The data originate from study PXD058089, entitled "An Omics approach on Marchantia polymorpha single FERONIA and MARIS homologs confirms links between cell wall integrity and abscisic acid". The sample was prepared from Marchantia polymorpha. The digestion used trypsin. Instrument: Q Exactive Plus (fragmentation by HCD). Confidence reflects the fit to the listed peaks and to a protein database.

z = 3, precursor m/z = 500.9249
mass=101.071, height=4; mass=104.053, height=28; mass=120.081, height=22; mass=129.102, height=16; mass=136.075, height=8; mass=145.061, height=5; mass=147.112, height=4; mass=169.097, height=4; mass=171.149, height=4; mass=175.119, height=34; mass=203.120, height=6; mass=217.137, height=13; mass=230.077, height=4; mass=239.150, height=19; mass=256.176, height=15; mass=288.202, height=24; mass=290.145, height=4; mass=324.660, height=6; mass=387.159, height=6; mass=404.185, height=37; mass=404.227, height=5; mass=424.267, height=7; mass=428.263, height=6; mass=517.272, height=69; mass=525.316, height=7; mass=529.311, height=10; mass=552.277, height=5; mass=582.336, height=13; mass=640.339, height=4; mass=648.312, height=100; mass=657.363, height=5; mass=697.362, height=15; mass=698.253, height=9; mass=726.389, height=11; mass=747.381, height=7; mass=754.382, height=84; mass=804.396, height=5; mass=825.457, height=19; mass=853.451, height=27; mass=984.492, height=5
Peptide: VRPATGN(deam)GVMLNDR
ID confidence: 99%
Calculated mass: 1499.7515 Da | Precursor mass error: +0.9 ppm | Bond coverage: 11 of 13 | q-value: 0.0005 | Neutral mass: 1499.753 Da
Fragment matches:
ion	m/z
y5	648.312
b8	754.382
y4	517.272
y3	404.185
y1	175.119
immonium M	104.053
b9	853.451
b2-NH3^2	120.081
b2-NH3	239.150
a9	825.457
b2	256.176
b7	697.362
b6	582.336
a8	726.389
b4	424.267
b5	525.316
y6	747.381
y5^2	324.660
y3-NH3	387.159
y7	804.396
b10	984.492
internal-PA	169.097
internal-ND	230.077
y2	290.145